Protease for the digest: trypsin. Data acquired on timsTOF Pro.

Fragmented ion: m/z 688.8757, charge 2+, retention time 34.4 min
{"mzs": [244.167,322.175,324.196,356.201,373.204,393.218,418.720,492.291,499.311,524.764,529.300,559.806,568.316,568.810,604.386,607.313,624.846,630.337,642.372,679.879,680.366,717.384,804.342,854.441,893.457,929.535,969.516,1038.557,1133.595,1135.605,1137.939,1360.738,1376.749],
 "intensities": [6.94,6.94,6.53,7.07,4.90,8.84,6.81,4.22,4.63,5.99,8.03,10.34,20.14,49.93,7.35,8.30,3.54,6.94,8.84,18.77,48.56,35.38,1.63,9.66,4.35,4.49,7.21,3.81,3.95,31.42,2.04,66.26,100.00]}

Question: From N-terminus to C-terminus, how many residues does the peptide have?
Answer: 13 residues.

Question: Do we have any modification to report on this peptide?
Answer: Negative.

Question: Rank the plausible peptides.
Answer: QLPALHSTVGEPK [good]

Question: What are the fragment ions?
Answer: 244.167 (y2) | 322.175 (b3-NH3) | 373.204 (y3) | 393.218 (b4-NH3) | 418.720 (y8-H2O++) | 529.300 (y5) | 559.806 (y11-NH3++) | 568.316 (y11++) | 607.313 (b12-NH3++) | 624.846 (y12++) | 630.337 (y6) | 642.372 (b6-H2O) | 679.879 (precursor-H2O++) | 680.366 (precursor-NH3++) | 717.384 (y7) | 854.441 (y8) | 929.535 (b9-H2O) | 1038.557 (y10) | 1133.595 (b11) | 1135.605 (y11) | 1376.749 (precursor)

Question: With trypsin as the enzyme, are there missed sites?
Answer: None present.

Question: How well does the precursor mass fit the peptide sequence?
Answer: The calculated m/z comes out at 688.8803, for an error of -6.6 ppm.

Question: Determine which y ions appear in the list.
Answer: y2, y3, y5, y6, y7, y8, y10, y11 and y12.